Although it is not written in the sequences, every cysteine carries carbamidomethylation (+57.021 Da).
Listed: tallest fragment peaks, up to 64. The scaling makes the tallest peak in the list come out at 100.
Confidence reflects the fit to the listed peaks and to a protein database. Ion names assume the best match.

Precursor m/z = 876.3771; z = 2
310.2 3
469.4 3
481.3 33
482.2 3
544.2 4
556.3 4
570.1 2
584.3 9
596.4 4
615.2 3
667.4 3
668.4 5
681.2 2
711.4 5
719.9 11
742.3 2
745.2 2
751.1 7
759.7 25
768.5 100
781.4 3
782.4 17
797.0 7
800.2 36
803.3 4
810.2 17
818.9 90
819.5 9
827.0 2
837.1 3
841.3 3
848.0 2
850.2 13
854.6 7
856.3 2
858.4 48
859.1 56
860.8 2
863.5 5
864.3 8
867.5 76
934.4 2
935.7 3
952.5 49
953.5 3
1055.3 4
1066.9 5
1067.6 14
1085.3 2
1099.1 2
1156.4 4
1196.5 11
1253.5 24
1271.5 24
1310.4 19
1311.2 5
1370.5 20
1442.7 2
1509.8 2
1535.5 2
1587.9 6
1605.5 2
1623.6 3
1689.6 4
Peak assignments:
m/z 310.2: y2 +YK
m/z 481.3: y4 +GN
m/z 596.4: y5 +D
m/z 781.4: y7 +NA
m/z 952.5: y9 +GN
m/z 1067.6: y10 +D
m/z 1196.5: y11 +E
m/z 1310.4: y12 +N
m/z 719.9: y13++ +K
m/z 1535.5: y14 +P
m/z 768.5: y14++
m/z 818.9: y15++ +T
m/z 556.3: b5
m/z 800.2: b7 +ED
m/z 1156.4: b11
m/z 1271.5: b12 +D
m/z 1442.7: b14 +GN
m/z 1605.5: b15 +Y
m/z 934.4: y9-H2O
m/z 810.2: y15-H2O++
m/z 668.4: b6-NH3
m/z 782.4: b7-H2O
m/z 1253.5: b12-H2O
m/z 867.5: precursor-H2O++
m/z 482.2: y4 M+1
Best match: DTPKNEDGNNADGNYK
Confidence: firm
Also possible: none in contention
Molecular formula: C70H106N22O31 | Precursor mass error: +0.1 ppm | Intensity explained: 65% | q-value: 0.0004 | Taxon: Trichonephila clavipes | Order not fixed by the main ion series: G8-N9, N10-A11, G13-N14

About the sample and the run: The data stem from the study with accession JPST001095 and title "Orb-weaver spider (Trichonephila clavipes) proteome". This sample is of Trichonephila clavipes origin. Experimental condition: material: dragline silk. Protein cleavage by trypsin. Mass spectrometer: LTQ Orbitrap. Fragment m/z values are accurate only to about 0.5.